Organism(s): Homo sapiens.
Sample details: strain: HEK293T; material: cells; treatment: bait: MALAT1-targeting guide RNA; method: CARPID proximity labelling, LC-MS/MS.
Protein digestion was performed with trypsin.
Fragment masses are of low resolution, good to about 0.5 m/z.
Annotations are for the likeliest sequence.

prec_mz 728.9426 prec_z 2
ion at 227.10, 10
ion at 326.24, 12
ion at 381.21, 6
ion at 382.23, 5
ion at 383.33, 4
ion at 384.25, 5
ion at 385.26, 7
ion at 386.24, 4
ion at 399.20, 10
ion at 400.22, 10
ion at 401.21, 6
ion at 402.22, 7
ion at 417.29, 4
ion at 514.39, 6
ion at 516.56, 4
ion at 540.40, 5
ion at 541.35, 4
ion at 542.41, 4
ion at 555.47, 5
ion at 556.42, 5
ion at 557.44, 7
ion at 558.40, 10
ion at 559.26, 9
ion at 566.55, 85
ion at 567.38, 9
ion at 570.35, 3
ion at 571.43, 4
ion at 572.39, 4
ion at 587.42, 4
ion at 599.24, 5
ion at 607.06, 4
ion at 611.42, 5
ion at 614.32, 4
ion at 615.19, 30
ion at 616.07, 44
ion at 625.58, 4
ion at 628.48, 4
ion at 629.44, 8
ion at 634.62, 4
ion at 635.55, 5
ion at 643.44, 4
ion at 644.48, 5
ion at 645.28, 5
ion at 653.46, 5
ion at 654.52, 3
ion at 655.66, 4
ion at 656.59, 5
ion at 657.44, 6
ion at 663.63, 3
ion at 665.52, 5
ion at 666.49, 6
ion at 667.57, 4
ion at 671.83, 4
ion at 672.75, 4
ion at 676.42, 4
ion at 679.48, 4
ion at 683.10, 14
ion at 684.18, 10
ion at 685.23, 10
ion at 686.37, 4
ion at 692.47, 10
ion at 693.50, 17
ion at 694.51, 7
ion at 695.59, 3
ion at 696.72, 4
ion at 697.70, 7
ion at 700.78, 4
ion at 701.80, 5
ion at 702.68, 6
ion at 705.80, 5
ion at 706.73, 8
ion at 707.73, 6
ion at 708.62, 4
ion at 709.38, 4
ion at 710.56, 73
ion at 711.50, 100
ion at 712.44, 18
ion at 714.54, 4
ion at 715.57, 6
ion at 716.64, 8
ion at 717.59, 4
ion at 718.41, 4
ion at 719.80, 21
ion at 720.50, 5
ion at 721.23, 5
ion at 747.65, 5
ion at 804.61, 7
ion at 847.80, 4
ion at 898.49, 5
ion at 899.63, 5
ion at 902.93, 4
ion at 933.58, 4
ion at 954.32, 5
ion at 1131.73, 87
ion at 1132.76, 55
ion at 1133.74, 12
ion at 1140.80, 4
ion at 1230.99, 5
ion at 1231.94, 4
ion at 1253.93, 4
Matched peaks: 558.40 y6+, 657.44 y7+, 804.61 y8+, 933.58 y9+, 1131.73 y11+, 566.55 y11++, 616.07 y12++, 227.10 b2+, 326.24 b3+, 653.46 b6+, 1140.80 b11+, 540.40 y6-H2O+, 719.80 p-H2O++, 1132.76 y11+ isotope
Peptide: LLVPTQ[Deamidated]FVGAIIGK (80%); or ILVPTQ[Deamidated]FVGAIIGK (20%)
Leucine and isoleucine cannot be told apart here.